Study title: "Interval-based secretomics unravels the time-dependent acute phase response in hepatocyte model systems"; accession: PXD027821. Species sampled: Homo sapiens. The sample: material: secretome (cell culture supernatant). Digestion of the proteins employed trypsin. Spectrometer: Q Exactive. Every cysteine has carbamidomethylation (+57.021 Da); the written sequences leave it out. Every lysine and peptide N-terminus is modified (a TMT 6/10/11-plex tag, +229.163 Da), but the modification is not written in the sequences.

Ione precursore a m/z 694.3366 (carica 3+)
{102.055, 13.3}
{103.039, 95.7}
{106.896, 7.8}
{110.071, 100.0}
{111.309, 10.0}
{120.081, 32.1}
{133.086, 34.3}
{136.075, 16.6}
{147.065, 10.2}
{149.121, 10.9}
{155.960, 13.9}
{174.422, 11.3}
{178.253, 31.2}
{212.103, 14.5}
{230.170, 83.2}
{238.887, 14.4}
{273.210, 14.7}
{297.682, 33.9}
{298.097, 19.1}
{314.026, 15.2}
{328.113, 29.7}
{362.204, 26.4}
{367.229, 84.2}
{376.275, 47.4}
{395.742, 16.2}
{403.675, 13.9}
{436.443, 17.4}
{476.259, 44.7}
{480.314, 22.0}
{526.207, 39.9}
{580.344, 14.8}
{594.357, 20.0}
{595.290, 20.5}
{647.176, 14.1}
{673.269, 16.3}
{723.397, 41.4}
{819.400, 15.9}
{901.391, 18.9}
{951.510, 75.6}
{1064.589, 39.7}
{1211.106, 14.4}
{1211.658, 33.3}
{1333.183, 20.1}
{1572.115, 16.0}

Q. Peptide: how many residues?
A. Number of residues: 15.

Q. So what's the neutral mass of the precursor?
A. It comes to 2079.988 Da, via (m/z − 1.00728) × 3.

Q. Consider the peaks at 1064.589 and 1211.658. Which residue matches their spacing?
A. The spacing comes out at 147.069. That corresponds to phenylalanine (F), residue mass 147.068.

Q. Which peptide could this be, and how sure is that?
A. HLNEIDLFHCIDPND
Estimated probability: 99%

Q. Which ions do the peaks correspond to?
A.
- 102.055: E immonium
- 110.071: H immonium
- 120.081: F immonium
- 212.103: int. PN
- 230.170: whole tag
- 297.682: b3++
- 298.097: int. HC
- 328.113: y3-NH3+
- 362.204: b4++
- 367.229: b1+
- 476.259: b6++
- 480.314: b2+
- 526.207: int. HCID
- 594.357: b3+
- 723.397: b4+
- 951.510: b6+
- 1064.589: b7+
- 1211.658: b8+

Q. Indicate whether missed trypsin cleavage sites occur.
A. Missed sites: 0.